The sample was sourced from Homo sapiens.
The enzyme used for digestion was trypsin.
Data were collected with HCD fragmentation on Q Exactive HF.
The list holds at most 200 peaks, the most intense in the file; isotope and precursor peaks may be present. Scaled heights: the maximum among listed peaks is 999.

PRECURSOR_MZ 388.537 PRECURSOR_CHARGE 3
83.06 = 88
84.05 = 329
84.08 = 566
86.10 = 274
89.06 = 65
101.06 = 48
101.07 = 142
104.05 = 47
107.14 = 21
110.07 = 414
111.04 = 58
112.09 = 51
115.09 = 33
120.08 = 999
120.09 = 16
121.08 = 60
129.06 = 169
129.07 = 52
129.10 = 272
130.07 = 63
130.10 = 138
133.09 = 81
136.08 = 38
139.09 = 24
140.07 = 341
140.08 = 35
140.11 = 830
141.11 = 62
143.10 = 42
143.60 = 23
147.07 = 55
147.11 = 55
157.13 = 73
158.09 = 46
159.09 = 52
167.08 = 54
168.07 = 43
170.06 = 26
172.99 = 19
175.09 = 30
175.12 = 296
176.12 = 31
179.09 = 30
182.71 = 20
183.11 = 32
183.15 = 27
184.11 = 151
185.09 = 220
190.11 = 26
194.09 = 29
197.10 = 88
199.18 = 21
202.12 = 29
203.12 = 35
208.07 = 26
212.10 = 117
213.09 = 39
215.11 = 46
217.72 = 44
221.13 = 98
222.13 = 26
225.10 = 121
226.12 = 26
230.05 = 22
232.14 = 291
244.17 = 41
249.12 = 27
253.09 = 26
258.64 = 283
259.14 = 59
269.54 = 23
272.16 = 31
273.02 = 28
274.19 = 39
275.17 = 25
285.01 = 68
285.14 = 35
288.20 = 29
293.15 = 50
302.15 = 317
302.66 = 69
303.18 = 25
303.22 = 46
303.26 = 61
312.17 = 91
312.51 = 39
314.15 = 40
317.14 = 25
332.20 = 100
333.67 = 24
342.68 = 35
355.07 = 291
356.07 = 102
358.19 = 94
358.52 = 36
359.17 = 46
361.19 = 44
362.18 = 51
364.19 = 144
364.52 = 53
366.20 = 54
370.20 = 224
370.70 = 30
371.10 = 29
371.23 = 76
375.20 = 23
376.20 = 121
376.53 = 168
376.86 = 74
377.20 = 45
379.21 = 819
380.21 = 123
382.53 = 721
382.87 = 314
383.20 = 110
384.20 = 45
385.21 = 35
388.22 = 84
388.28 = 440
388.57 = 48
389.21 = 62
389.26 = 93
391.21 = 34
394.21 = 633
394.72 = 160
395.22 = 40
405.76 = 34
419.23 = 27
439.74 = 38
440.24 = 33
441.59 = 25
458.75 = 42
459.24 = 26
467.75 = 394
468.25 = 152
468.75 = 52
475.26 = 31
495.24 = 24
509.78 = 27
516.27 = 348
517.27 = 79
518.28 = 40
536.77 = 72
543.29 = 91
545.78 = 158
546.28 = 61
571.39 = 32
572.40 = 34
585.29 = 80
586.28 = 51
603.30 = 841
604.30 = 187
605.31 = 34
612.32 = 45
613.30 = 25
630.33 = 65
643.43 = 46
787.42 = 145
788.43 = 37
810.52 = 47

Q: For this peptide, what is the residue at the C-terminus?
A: Arginine, symbol R.

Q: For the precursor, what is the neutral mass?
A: The neutral mass is 1162.589 Da, from (m/z − 1.00728) × 3.

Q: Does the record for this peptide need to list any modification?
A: Yes. What should be reported: propionylation on K4.

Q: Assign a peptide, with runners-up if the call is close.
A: QTFK(prop)SHFGR
Probability: 0.90

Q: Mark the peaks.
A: immonium Q-NH3 (84.05); a1+ (101.07); immonium H (110.07); immonium R-NH3 (112.09); immonium F (120.08); immonium F iso1 (121.08); y1-NH3+ (158.09); y1+ (175.12); y1+ iso1 (176.12); y3++ (190.11); internal SH-CO (197.10); a2+ (202.12); b2-H2O+ (212.10); b2-NH3+ (213.09); y2-NH3+ (215.11); internal TF-CO (221.13); internal TF-CO iso1 (222.13); internal SH (225.10); y2+ (232.14); internal K(prop)S-CO (244.17); internal TF (249.12); y4++ (258.64); y4++ iso1 (259.14); internal K(prop)S (272.16); internal HF (285.14); y5-H2O++ (293.15); y5++ (302.15); y5++ iso1 (302.66); y7+++ (312.17); y7+++ iso1 (312.51); internal FK(prop) (332.20); b3-H2O+ (359.17); y3-NH3+ (362.18); y3+ (379.21); y3+ iso1 (380.21); precursor-H2O+++ (382.53); precursor-H2O+++ iso1 (382.87); precursor-H2O+++ iso2 (383.20); b6-H2O++ (384.20); y6-H2O++ (385.21); y6++ (394.21); y6++ iso1 (394.72); y6++ iso2 (395.22); internal FK(prop)S (419.23); y7-H2O++ (458.75); y7-NH3++ (459.24); y7++ (467.75); y7++ iso1 (468.25); y7++ iso2 (468.75); b8++ (495.24); y4+ (516.27); y4+ iso1 (517.27); y4+ iso2 (518.28); b4-H2O+ (543.29); y5-H2O+ (585.29); y5-NH3+ (586.28); y5+ (603.30); y5+ iso1 (604.30); y5+ iso2 (605.31); b5-H2O+ (630.33); y6+ (787.42)